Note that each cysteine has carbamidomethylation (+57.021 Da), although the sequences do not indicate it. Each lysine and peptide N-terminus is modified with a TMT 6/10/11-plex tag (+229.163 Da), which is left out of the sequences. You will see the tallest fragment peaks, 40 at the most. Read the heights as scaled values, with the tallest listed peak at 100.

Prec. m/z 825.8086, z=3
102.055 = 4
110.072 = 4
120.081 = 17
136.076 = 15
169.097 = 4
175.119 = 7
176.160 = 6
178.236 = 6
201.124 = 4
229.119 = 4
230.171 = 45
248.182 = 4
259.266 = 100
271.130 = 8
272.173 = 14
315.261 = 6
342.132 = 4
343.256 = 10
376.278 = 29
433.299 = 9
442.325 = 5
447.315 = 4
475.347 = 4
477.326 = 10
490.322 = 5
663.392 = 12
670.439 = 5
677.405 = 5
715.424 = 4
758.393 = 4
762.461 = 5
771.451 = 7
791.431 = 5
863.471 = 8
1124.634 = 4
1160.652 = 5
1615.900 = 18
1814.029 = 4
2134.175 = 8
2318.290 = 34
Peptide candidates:
- IVVQAEREFLAEVVGETK [probable, 90%]
Modifications: only the fixed ones
Molecular formula: C106[13C]8H189N25[15N]2O33
Calculated monoisotopic mass: 2474.4150 Da
Error: -4.5 ppm
Backbone bonds with an ion: 6 of 17
Observed mass: 2474.404 Da
Order not fixed by the main ion series: V3-V13, G15-E16
Peaks accounted for: 102.055 imm(E), 120.081 imm(F), 230.171 cleaved tag, 315.261 a1, 343.256 b1, 376.278 y1, 442.325 b2, 477.326 y2, 663.392 y4, 762.461 y5

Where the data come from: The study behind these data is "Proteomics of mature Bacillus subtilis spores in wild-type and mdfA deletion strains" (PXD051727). The origin of the sample is Bacillus subtilis PY79. Sample conditions: strain: PY79; material: mature spores; extract: high pH reversed-phase peptide fraction; fraction: 3. Digested with trypsin. Spectra from Orbitrap Fusion.